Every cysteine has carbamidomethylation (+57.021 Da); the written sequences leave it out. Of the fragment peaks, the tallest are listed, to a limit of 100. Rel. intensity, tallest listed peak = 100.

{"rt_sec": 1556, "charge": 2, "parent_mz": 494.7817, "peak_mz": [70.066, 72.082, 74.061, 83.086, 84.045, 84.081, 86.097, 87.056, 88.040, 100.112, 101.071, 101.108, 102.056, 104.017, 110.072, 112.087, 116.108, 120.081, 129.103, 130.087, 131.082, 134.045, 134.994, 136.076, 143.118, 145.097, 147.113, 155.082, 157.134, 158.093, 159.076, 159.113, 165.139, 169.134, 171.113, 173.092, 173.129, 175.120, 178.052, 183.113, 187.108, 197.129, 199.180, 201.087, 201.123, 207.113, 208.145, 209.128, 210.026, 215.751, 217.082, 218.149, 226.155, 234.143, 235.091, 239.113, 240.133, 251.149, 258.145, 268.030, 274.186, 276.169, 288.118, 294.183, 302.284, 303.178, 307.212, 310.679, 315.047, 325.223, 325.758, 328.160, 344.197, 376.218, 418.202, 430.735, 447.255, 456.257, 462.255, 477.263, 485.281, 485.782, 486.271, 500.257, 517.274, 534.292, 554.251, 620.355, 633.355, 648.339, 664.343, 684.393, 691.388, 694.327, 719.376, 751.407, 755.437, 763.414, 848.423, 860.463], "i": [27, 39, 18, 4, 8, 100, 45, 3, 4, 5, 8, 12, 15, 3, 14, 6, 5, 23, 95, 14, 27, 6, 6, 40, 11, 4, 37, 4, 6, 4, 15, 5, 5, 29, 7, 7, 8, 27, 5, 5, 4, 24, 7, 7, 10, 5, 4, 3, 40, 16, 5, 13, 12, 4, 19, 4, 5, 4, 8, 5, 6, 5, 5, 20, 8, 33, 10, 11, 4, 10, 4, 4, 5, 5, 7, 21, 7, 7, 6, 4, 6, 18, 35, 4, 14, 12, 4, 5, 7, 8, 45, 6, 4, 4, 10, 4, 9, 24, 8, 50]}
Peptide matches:
  KPVFVDGAR (prob. 99%)
Error: -1.3 ppm
Explained intensity: 39%
Cleavages seen: 7 of 8
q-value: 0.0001
Order not shown by the fragments: G7-A8
Peaks accounted for:
mz,ion
70.066,Imm-P
72.082,Imm-V
84.081,Imm-K-NH3
88.040,Imm-D
101.108,a1
112.087,Imm-R-NH3
120.081,Imm-F
158.093,y1-NH3
175.120,y1
208.145,b2-H2O
209.128,b2-NH3
226.155,b2
303.178,y3
307.212,b3-H2O
325.223,b3
344.197,internal-PVF
418.202,y4
430.735,y8++
485.782,precursor-H2O++
486.271,precursor-NH3++
517.274,y5
664.343,y6
763.414,y7
860.463,y8
Apparently also in the isolation window: IRQSYAEVSATQK (3+, m/z 494.26): y1 147.113, y3 376.218, y4 447.255, b4 485.281, y5 534.292, y6 633.355, b7 848.423

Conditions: The analysed material came from Ectocarpus siliculosus. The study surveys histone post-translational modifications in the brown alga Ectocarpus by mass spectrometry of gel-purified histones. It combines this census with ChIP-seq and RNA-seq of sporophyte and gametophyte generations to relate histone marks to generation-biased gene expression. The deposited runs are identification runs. Conditions of this sample: strain: Ec32; material: histones from isolated nuclei; extract: acid-extracted histones, SDS-PAGE gel band, protease digest. The digesting enzyme was trypsin. Instrument: Q Exactive HF-X, HCD.